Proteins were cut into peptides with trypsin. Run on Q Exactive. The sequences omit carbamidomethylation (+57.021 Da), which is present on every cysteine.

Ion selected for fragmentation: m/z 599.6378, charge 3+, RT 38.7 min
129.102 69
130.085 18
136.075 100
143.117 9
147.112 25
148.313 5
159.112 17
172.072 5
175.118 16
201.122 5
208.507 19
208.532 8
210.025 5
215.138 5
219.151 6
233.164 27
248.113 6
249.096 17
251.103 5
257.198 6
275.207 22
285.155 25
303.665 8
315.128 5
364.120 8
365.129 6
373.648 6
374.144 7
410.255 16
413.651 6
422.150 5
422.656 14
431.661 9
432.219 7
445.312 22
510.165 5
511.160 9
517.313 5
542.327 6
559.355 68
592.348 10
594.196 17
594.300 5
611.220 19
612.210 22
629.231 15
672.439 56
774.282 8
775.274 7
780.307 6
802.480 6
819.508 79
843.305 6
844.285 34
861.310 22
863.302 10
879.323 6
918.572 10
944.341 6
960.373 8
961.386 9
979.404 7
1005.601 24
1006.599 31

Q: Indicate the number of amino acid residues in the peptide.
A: 15 residues.

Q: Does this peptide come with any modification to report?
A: Affirmative: oxidation on M4.

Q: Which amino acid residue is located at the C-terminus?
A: Residue: lysine (K).

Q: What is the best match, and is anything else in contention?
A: QHDM[Oxidation]TYSVFINGLKK
Confidence in the match: 99%

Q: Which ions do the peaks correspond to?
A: 129.102 y1-H2O, 130.085 y1-NH3, 136.075 imm Y, 147.112 y1, 172.072 NG internal, 248.113 b2-H2O, 249.096 b2-NH3, 251.103 YS internal, 257.198 y2-H2O, 275.207 y2, 285.155 ING internal, 364.120 b3-NH3, 410.255 y7++, 445.312 y4, 511.160 b4-NH3, 542.327 y5-NH3, 559.355 y5, 611.220 b5-H2O, 612.210 b5-NH3, 629.231 b5, 672.439 y6, 774.282 b6-H2O, 775.274 b6-NH3, 802.480 y7-NH3, 819.508 y7, 861.310 b7-H2O, 879.323 b7, 918.572 y8, 1005.601 y9

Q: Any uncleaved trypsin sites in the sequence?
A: Missed after K14; count 1.

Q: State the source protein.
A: Large ribosomal subunit protein bL20 (rplT, A0A081VDL1, Burkholderia cepacia), residues 71 to 85.

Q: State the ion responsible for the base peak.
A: m/z 136.075 is identified as imm Y, representing the immonium ion of tyrosine.

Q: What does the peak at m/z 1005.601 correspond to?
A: The m/z 1005.601 peak is y9, meaning the last 9 residues (SVFINGLKK), charge 1+.